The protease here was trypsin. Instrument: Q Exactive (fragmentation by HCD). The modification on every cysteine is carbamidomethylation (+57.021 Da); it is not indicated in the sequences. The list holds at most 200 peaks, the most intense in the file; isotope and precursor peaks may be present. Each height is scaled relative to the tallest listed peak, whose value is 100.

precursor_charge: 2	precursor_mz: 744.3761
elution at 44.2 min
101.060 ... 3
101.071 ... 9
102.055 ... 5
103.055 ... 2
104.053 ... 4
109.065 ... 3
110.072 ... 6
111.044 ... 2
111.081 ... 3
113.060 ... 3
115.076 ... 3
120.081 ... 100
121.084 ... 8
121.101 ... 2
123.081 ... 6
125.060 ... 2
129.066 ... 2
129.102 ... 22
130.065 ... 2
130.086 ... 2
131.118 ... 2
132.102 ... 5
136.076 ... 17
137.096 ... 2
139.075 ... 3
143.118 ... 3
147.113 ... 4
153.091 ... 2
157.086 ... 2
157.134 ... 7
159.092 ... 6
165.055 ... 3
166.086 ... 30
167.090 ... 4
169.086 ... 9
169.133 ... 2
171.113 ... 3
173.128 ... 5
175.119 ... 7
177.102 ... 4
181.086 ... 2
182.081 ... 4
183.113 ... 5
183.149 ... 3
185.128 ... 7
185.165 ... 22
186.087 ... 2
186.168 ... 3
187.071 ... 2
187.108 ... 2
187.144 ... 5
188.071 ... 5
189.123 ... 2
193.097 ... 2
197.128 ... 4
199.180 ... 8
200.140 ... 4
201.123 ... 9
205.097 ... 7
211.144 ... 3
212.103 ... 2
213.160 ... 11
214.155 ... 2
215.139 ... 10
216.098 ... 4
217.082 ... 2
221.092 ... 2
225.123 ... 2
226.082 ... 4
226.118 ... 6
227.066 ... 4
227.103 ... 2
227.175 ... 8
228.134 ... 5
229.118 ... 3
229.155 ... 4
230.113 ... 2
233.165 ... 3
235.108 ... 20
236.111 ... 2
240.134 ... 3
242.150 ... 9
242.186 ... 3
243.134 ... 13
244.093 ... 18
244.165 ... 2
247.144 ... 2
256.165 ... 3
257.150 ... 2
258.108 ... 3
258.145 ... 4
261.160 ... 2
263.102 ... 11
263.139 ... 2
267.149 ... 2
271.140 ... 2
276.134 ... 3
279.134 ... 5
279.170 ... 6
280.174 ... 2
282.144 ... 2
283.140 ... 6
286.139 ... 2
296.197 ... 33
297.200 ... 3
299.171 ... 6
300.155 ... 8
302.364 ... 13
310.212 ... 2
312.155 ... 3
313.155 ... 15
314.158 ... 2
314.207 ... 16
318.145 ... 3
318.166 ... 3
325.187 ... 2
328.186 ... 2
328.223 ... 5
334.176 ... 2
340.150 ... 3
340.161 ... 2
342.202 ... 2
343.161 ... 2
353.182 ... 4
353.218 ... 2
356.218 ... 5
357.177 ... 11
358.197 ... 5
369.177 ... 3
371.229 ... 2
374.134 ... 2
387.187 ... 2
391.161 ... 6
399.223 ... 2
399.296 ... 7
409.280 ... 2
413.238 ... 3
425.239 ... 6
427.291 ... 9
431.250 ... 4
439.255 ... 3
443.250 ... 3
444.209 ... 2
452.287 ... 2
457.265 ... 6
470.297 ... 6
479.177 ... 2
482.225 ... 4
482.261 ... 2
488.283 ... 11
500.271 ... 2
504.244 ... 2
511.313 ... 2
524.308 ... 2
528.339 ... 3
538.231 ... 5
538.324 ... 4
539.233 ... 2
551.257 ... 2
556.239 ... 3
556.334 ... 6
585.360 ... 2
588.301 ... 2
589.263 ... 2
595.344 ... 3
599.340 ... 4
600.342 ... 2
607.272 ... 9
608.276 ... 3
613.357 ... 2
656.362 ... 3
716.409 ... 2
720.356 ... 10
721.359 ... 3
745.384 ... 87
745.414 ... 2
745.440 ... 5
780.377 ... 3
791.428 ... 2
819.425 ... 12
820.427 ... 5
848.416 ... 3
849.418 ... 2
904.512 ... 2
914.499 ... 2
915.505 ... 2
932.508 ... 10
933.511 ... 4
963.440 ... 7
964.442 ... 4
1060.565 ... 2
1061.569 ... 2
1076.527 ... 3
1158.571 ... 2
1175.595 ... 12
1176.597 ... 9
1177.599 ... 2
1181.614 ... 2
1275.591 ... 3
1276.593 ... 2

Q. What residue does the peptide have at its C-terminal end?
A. Residue: phenylalanine (F).

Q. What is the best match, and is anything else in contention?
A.
#1 VLKEEGYIQDFF 0.99

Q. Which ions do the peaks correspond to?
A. {"101.07": "imm. Q", "102.06": "imm. E", "120.08": "imm. F", "121.08": "imm. F isotope", "136.08": "imm. Y", "166.09": "y1", "167.09": "y1 isotope", "185.17": "a2", "186.17": "a2 isotope", "213.16": "b2", "313.16": "y2", "314.16": "y2 isotope", "334.18": "GYI internal", "353.22": "LKE-H2O internal", "357.18": "IQD internal", "369.18": "KEE-H2O internal", "371.23": "LKE internal", "387.19": "KEE internal", "391.16": "QDF internal", "444.21": "KEEG internal", "452.29": "b4-H2O", "470.30": "b4", "479.18": "EEGY internal", "500.27": "LKEE internal", "504.24": "IQDF internal", "538.23": "y4-H2O", "539.23": "y4-H2O isotope", "556.24": "y4", "588.30": "b10++", "599.34": "b5", "600.34": "b5 isotope", "656.36": "b6", "791.43": "a7", "819.43": "b7", "820.43": "b7 isotope", "904.51": "a8", "914.50": "b8-H2O", "915.51": "b8-H2O isotope", "932.51": "b8", "933.51": "b8 isotope", "1060.57": "b9", "1061.57": "b9 isotope", "1158.57": "b10-NH3", "1175.60": "b10", "1176.60": "b10 isotope", "1177.60": "b10 2nd isotope", "1275.59": "y10", "1276.59": "y10 isotope"}

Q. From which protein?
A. Small ribosomal subunit protein uS8 (rpsH, Q5ZYM9), residues 39 to 50.